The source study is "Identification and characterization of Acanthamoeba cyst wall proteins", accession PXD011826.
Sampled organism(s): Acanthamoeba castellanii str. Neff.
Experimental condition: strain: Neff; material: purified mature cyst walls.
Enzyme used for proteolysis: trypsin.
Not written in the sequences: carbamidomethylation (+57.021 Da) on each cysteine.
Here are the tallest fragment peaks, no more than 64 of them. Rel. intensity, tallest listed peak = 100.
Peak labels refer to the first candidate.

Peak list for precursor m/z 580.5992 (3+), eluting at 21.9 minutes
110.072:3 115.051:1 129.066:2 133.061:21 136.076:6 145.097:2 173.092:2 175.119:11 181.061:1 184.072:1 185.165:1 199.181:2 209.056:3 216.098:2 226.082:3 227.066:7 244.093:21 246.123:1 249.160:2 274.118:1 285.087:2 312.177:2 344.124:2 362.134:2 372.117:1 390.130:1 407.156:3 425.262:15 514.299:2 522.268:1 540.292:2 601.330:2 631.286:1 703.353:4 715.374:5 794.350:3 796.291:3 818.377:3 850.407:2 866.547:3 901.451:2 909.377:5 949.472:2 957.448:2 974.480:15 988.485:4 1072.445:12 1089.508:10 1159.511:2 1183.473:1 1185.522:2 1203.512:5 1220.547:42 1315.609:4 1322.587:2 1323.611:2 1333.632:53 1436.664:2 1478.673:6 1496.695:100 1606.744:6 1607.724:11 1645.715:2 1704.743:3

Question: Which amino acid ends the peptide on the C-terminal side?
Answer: Arginine, i.e. R.

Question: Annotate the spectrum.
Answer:
- 175.119: y1
- 312.177: y2
- 425.262: y3
- 540.292: y4
- 703.353: y5
- 818.377: y6
- 974.480: y7
- 1089.508: y8
- 1220.547: y9
- 1333.632: y10
- 1496.695: y11
- 244.093: b2
- 407.156: b3
- 957.448: y7-17
- 1203.512: y9-17
- 1478.673: y11-18
- 1606.744: y12-18
- 1607.724: y12-17
- 226.082: b2-18
- 227.066: b2-17
- 390.130: b3-17
- 1183.473: b9-17
- 216.098: a2
- 110.072: immonium H
- 136.076: immonium Y

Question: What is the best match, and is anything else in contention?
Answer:
1. DQYLMDRDYDLHR (near certain)

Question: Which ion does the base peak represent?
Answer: The peak at m/z 1496.695 is the ion y11, which here means the last 11 residues (YLMDRDYDLHR), charge 1+.